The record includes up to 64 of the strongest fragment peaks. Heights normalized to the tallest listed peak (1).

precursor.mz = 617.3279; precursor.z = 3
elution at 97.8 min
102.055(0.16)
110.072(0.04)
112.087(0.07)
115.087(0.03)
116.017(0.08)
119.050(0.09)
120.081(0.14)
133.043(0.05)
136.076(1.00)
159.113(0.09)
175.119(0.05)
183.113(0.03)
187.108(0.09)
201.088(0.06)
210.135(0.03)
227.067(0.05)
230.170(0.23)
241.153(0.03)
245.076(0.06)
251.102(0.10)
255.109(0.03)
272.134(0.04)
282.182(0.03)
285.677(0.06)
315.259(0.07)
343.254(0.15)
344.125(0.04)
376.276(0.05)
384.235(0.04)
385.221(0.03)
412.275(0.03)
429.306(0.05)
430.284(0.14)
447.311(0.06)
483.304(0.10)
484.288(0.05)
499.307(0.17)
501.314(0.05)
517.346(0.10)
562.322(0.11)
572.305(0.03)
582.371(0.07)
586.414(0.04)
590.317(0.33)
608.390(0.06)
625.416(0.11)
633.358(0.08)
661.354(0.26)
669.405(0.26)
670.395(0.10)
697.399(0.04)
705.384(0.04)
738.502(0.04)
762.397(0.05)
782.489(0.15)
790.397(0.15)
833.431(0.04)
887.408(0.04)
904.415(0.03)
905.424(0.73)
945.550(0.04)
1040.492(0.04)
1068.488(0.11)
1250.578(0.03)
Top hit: unassigned
Neutral mass: 1848.962 Da

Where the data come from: Sample species: Felis catus. The study looks for serum protein biomarkers of feline primary cardiomyopathy with congestive heart failure. Serum from cats with cardiomyopathy and congestive heart failure, cats with asymptomatic cardiomyopathy and healthy cats was compared by TMT-based quantitative proteomics. Each run is a TMT sixplex pool of five samples plus a pooled internal standard. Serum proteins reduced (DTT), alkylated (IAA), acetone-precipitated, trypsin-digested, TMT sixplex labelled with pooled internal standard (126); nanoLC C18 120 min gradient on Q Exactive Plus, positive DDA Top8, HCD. The sample: material: serum. enzyme=trypsin.